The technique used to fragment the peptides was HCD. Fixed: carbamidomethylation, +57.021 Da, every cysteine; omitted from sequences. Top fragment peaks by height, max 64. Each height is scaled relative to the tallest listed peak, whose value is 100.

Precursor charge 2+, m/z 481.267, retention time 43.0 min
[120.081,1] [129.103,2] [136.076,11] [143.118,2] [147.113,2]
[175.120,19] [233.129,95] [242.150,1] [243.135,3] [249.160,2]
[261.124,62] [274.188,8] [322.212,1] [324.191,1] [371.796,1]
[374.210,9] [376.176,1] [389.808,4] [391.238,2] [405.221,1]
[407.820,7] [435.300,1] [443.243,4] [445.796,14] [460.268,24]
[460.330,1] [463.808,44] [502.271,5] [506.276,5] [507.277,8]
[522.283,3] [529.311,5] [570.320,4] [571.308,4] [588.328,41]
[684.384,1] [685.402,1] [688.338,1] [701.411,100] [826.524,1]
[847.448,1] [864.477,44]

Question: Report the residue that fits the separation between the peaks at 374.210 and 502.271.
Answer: Measured gap 128.061 versus residue mass 128.059: a match to glutamine (Q).

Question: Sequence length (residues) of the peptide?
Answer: 7 residues in total.

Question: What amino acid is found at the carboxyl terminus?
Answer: R, that is, arginine.

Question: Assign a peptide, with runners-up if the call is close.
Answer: PYLQWVR
Match confidence: 99%

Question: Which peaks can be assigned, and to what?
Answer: 136.076: immonium Y, 175.120: y1, 233.129: a2, 242.150: LQ internal, 261.124: b2, 274.188: y2, 374.210: b3, 443.243: y3-NH3, 460.268: y3, 502.271: b4, 570.320: y4-H2O, 588.328: y4, 684.384: y5-NH3, 701.411: y5, 847.448: y6-NH3, 864.477: y6

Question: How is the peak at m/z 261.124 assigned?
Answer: m/z 261.124 is b2: the first 2 residues (PY), charge 1+.

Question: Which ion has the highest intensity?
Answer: At m/z 701.411 the ion is y5, which denotes the last 5 residues (LQWVR), charge 1+.